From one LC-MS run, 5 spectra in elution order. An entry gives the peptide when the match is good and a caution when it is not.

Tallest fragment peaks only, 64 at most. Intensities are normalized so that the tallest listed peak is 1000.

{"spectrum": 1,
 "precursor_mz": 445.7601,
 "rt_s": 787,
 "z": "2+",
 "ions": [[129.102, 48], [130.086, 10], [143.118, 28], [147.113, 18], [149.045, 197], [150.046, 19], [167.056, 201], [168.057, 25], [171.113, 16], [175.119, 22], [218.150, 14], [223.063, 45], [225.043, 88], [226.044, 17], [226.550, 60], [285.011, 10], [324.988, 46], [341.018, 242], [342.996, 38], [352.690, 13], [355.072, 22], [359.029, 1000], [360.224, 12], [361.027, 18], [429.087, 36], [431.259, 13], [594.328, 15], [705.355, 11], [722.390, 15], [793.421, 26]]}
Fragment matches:
mz,ion
129.102,y1-H2O
147.113,y1
218.150,y2
130.086,y1-NH3
Candidates, best first:
- KGIDKMAK	uncertain, 40%
- none of these	uncertain, 60%
Looks chimeric with: VAQYAAAAK (2+), giving b2 171.113, y4 360.224, y5 431.259, y6 594.328, y8 793.421

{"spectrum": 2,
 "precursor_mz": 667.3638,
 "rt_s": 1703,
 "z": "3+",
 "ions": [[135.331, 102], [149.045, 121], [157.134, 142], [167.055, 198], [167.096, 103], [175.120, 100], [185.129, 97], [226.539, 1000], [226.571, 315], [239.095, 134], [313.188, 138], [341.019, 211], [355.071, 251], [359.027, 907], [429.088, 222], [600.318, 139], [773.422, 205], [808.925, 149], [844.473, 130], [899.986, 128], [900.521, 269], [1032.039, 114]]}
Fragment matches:
mz,ion
900.521,y8
773.422,y14 2+
808.925,y15 2+
157.134,a2
313.188,b3
899.986,y17-NH3 2+
175.120,y1
185.129,b2
Candidates, best first:
- ALQAAHAAQTHQLTQALAR	probable, 90%
Molecular formula: C85H142N30O26; Matched intensity: 24%; Cleavages seen: 6 of 18; Protein match: Uncharacterized protein (FOMPIDRAFT_148537, S8DWI0)

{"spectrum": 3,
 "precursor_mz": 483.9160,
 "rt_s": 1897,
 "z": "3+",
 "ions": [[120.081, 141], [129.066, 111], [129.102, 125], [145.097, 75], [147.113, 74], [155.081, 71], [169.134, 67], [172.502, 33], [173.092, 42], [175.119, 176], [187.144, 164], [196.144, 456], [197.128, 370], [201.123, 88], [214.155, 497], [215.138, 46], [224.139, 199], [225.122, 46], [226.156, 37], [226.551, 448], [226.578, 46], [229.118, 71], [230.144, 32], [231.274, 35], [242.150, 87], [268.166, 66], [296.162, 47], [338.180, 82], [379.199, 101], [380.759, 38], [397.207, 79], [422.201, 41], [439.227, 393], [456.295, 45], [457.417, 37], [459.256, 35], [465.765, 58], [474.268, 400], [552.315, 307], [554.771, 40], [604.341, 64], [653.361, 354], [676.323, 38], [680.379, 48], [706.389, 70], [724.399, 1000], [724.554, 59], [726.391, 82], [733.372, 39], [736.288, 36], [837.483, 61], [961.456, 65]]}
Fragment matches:
mz,ion
120.081,immonium F
129.102,y1-H2O
201.123,a2
147.113,y1
229.118,b2
604.341,y5
554.771,y9 2+
Candidates, best first:
- VELFNNESDRVK	probable, 90%
Molecular formula: C62H100N18O22; Matched intensity: 8%; Cleavages seen: 4 of 11; Protein match: Glycogen [starch] synthase (FOMPIDRAFT_1024034, S8E491)
Looks chimeric with: QIATITYR (2+), giving y1 175.119, b2 242.150, y2 338.180, y3 439.227, y4 552.315, y5 653.361, y6 724.399, y7 837.483

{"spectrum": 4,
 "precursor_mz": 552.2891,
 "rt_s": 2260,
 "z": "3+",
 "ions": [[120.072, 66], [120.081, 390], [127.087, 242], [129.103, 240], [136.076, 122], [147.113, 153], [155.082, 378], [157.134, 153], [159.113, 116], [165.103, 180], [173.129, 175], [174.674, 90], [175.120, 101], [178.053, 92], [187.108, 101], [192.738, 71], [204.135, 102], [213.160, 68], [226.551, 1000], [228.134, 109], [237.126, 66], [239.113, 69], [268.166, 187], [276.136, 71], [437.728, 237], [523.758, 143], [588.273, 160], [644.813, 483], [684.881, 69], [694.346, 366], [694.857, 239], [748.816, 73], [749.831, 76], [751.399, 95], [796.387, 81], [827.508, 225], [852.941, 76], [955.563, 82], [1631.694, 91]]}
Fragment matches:
mz,ion
644.813,y11 2+
120.081,immonium F
694.346,y12 2+
129.103,y1-H2O
268.166,b3
147.113,y1
136.076,immonium Y
204.135,y2
187.108,y2-NH3
Candidates, best first:
- IPGVYSNLVTFMEGK	uncertain, 55%
- none of these	uncertain, 45%

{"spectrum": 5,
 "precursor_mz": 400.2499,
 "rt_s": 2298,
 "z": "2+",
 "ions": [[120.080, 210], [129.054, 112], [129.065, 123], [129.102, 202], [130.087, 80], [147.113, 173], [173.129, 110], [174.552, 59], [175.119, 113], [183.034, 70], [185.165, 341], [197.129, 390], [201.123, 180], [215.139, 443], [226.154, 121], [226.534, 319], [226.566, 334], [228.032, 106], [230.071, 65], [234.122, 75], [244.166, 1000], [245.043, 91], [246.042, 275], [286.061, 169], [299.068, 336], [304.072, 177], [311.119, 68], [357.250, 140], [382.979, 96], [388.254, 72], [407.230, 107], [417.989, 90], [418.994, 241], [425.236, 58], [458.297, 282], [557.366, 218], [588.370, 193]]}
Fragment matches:
mz,ion
244.166,y2
215.139,a2
458.297,y4
557.366,y5
129.102,y1-H2O
147.113,y1
357.250,y3
226.154,y2-H2O
130.087,y1-NH3
425.236,b4-H2O
Candidates, best first:
- EIVTLPK	probable, 90%
Molecular formula: C37H66N8O11; Matched intensity: 38%; Cleavages seen: 5 of 6

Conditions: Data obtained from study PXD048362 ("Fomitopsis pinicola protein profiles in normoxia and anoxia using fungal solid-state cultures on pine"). Organism(s): Fomitopsis pinicola. Proteolysis: trypsin. Acquisition instrument: Orbitrap Exploris 480.